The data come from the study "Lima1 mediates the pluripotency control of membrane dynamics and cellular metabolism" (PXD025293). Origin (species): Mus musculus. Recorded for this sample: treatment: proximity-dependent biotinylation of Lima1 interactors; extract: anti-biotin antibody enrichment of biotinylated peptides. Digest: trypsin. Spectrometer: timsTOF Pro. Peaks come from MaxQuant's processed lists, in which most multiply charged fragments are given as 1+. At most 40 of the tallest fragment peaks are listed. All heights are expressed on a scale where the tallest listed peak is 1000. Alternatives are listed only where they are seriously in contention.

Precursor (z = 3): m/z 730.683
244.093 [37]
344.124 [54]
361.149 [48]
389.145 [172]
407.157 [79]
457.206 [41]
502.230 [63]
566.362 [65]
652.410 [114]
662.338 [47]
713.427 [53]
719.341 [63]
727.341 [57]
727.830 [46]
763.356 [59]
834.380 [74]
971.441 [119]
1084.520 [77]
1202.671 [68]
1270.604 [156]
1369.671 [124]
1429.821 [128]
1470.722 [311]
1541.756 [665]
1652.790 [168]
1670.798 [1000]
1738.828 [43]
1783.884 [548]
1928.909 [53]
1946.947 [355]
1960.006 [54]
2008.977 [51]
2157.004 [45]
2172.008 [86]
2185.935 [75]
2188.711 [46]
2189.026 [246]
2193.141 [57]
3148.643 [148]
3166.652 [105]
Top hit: ENYLEATVWIHGDKEEEK
P(correct): 99%
Mods: none; Molecular formula: C97H144N24O34; Explained intensity: 69%; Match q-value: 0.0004; From protein: Exosome complex exonuclease RRP44 (Dis3, Q9CSH3); Position in protein: 256-273; Measured neutral mass: 2189.027 Da; Residues whose order the peaks leave open: E1-N2, G12-D13, K14-K18
Matched peaks: 244.093 = b2, 389.145 = b3-H2O, 407.157 = b3, 502.230 = b4-H2O, 662.338 = y5, 834.380 = y7, 971.441 = y8, 1084.520 = y9, 1270.604 = y10, 1369.671 = y11, 1470.722 = y12, 1541.756 = y13, 1652.790 = y14-H2O, 1670.798 = y14, 1783.884 = y15, 1946.947 = y16